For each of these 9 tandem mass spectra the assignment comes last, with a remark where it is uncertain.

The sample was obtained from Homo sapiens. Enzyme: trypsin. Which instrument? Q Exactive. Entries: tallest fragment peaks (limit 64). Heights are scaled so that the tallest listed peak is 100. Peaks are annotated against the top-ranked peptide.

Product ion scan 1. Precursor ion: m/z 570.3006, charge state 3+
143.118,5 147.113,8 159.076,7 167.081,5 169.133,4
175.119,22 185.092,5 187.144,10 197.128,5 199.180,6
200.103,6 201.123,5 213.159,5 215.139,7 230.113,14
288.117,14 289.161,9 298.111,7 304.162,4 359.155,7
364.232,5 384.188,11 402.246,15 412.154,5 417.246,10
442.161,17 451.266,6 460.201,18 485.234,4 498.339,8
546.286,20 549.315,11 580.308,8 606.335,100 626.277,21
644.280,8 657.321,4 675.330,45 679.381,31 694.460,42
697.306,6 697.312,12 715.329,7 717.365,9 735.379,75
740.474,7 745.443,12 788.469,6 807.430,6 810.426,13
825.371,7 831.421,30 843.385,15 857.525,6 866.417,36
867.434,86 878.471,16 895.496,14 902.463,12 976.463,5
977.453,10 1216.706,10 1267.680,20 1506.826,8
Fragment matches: 175.119 y1, 199.180 a2, 304.162 y2, 364.232 b3, 417.246 y3, 451.266 b4, 485.234 int QAK(+27.99)E, 546.286 y4, 657.321 y5-H2O, 675.330 y5, 679.381 b6, 807.430 b7, 831.421 y6, 878.471 b8, 902.463 y7
Candidate sequences:
1. LLHSLDQAK(+27.99)EELER - 90%

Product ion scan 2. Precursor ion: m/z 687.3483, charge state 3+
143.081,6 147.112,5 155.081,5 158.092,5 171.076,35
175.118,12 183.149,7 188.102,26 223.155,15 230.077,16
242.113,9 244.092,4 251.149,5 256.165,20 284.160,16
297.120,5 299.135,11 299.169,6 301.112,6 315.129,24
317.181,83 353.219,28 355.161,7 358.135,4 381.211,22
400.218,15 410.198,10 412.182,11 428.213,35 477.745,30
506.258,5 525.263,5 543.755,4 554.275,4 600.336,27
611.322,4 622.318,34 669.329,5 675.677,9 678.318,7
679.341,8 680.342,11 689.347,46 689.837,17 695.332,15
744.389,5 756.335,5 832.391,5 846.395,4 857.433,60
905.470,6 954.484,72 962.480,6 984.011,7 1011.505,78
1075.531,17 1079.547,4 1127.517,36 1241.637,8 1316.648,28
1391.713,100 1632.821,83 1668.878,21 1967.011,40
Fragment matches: 143.081 int P(+15.99)G-CO, 147.112 y1, 155.081 int GP, 171.076 int P(+15.99)G, 242.113 int P(+15.99)GA, 284.160 int P(+15.99)GI, 297.120 b4-H2O, 299.135 int GAP(+15.99)G, 299.169 y3-H2O, 315.129 b4, 317.181 y3, 355.161 int P(+15.99)GAP(+15.99), 381.211 int P(+15.99)GPI, 400.218 a5, 410.198 b5-H2O, 412.182 int P(+15.99)GAP(+15.99)G, 428.213 b5, 477.745 y10++, 506.258 y11++, 525.263 int P(+15.99)GIP(+15.99)GA, 600.336 y6, 611.322 y13++, 744.389 y8, 857.433 y9, 954.484 y10, 1011.505 y11, 1316.648 b15, 1391.713 y15, 1632.821 y18
Candidate sequences:
1. GSP(+15.99)GIP(+15.99)GAP(+15.99)GPIGPP(+15.99)GSP(+15.99)GLP(+15.99)GK - 65%
2. another sequence or form - 35%

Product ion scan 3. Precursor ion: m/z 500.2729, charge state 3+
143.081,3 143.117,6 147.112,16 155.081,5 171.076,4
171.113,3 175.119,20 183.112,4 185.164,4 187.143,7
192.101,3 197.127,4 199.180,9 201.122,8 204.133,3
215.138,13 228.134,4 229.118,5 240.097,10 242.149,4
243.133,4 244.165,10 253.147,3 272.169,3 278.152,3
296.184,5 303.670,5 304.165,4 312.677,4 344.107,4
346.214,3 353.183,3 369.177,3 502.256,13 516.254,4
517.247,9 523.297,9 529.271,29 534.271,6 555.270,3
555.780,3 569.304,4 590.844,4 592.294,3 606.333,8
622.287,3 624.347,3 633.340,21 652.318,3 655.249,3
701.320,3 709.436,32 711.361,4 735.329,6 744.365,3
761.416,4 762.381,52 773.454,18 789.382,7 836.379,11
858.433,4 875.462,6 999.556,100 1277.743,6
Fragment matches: 147.112 y1, 253.147 b4-H2O++, 278.152 y2, 303.670 b5-H2O++, 304.165 b5-NH3++, 312.677 b5++, 517.247 y4-NH3, 523.297 b4, 534.271 y4, 606.333 b5-H2O, 624.347 b5, 633.340 y5, 744.365 y6-H2O, 762.381 y6, 858.433 y7-NH3, 875.462 y7
Candidate sequences:
1. (+26.02)-RKPDTIEVQQMK - 80%
2. another sequence or form - 20%

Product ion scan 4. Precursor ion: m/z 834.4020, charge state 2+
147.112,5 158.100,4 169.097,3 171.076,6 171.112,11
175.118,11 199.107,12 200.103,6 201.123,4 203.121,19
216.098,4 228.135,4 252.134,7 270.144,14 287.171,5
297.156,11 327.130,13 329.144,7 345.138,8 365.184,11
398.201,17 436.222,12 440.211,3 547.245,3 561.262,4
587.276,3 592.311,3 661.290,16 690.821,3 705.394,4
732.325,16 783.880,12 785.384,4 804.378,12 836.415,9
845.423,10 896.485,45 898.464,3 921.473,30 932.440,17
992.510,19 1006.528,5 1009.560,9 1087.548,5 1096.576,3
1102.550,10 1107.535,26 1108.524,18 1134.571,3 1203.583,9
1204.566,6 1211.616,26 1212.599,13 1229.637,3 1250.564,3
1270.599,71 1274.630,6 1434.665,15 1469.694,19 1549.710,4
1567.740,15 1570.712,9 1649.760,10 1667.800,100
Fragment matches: 147.112 y1, 171.112 a2, 199.107 b2, 252.134 b3-H2O, 270.144 b3, 297.156 int PAQ, 365.184 y3, 398.201 b4, 436.222 y4, 561.262 b5, 592.311 y5, 690.821 y12-H2O++, 705.394 y6, 783.880 y14++, 921.473 y8, 992.510 y9, 1107.535 y10, 1270.599 y11, 1469.694 y13, 1549.710 y14-NH3, 1667.800 prec
Candidate sequences:
1. TPAQYDASELK(+27.99)ASMK - 90%

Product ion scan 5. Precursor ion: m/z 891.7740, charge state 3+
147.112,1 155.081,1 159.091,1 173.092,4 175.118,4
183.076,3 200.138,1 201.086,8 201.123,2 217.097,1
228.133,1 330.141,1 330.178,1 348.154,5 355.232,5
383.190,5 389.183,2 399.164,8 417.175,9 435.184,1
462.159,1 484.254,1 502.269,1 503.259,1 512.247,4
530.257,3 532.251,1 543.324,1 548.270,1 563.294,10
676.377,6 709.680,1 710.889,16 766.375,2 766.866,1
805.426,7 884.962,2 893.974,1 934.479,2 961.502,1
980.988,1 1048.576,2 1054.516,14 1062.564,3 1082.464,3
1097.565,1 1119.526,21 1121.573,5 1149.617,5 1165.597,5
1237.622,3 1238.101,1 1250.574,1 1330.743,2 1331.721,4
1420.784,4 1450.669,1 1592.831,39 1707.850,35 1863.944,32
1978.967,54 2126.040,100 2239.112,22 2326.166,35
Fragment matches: 173.092 a2, 175.118 y1, 183.076 b2-H2O, 201.086 b2, 201.123 int SL, 330.141 b3-H2O, 330.178 y6-NH3++, 348.154 b3, 389.183 int GTVM, 417.175 b4-H2O, 435.184 b4, 530.257 b5-H2O, 548.270 b5, 563.294 y5, 676.377 y6, 805.426 y7, 980.988 y18-H2O++, 1054.516 y19-H2O++, 1331.721 y12-H2O, 1863.944 y17, 1978.967 y18, 2126.040 y19, 2239.112 y20, 2326.166 y21
Candidate sequences:
1. EAFSLFDK(+42.01)DGDGTITTKELGTVMR - 30%
2. EAFSLFDKDGDGTITTK(+42.01)ELGTVMR - 5%
3. another sequence or form - 65%
Too few site-determining ions to place the modification firmly.

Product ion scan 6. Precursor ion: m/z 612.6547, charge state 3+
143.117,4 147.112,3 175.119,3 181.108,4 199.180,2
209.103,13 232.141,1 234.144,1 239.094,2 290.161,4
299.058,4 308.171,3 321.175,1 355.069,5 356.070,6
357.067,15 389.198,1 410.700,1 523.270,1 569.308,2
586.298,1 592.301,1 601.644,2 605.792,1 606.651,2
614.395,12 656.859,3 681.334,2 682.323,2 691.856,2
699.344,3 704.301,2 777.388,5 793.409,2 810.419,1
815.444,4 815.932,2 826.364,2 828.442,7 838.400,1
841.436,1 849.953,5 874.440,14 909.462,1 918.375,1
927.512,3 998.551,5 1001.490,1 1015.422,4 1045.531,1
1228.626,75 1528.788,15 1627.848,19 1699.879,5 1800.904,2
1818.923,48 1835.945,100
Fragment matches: 143.117 immonium K(ac), 147.112 y1, 181.108 a2, 209.103 b2, 234.144 y2, 290.161 b3-H2O, 308.171 b3, 321.175 y3, 569.308 y10-NH3++, 606.651 prec-H2O+++, 656.859 y12++, 682.323 b7, 699.344 b13-NH3++, 793.409 b15-NH3++, 810.419 b8, 841.436 y16-NH3++, 849.953 y16++, 1528.788 y14, 1627.848 y15, 1835.945 prec
Candidate sequences:
1. HAVSEGTKAVTK(+42.01)YTSSK - 65%
2. HAVSEGTK(+42.01)AVTKYTSSK - 20%
3. another sequence or form - 15%
Too few site-determining ions to place the modification firmly.

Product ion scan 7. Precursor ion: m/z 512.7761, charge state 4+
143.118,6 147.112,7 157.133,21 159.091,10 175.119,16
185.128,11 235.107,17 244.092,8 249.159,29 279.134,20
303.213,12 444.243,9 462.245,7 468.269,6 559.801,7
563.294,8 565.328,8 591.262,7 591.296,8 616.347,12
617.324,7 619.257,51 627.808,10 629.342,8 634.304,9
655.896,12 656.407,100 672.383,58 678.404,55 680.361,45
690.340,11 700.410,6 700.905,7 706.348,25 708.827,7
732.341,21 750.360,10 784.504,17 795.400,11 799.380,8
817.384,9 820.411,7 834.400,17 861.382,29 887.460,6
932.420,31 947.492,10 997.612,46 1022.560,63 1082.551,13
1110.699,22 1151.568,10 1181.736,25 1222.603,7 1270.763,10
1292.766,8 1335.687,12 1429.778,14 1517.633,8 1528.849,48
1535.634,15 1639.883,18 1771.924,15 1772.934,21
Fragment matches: 159.091 immonium W, 175.119 y1, 249.159 a2, 462.245 y3, 672.383 y5, 700.410 y11++, 700.905 y11++ 13C, 1270.763 y10, 1528.849 y12, 1639.883 y13-NH3, 1771.924 y14, 1772.934 b14
Candidate sequences:
1. YIDQEELNK(+14.02)TKPIWTR - 40%
2. YIDQEELNKTK(+14.02)PIWTR - 40%
3. another sequence or form - 20%
Too few site-determining ions to place the modification firmly.

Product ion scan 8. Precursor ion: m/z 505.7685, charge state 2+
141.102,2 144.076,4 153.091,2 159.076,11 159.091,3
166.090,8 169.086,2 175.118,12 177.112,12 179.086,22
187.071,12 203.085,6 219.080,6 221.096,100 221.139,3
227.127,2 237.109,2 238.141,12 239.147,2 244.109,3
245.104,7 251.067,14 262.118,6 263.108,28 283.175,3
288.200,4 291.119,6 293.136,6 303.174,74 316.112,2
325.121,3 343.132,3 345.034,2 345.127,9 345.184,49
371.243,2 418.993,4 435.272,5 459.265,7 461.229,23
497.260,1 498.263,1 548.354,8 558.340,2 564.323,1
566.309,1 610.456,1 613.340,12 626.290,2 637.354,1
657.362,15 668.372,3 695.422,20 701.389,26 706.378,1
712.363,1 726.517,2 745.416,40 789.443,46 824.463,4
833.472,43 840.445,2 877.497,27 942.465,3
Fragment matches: 159.076 a2, 175.118 y1, 187.071 b2, 288.200 y2, 316.112 b3, 435.272 y3, 548.354 y4, 695.422 y5, 824.463 y6
Candidate sequences:
1. EGEFIFLR - 85%
2. another sequence or form - 15%

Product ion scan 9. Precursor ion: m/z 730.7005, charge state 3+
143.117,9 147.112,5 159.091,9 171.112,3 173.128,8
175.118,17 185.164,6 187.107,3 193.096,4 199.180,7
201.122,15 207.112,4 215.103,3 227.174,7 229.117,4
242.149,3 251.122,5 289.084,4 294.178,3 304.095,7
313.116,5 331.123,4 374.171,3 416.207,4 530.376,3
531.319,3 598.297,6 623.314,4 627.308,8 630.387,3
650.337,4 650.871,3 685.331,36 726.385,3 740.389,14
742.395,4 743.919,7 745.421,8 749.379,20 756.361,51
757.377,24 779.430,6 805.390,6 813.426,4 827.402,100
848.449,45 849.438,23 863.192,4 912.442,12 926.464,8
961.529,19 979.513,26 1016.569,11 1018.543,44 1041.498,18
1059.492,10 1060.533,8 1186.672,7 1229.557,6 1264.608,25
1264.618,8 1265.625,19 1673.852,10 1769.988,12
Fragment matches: nothing assigned
Candidate sequences: unassigned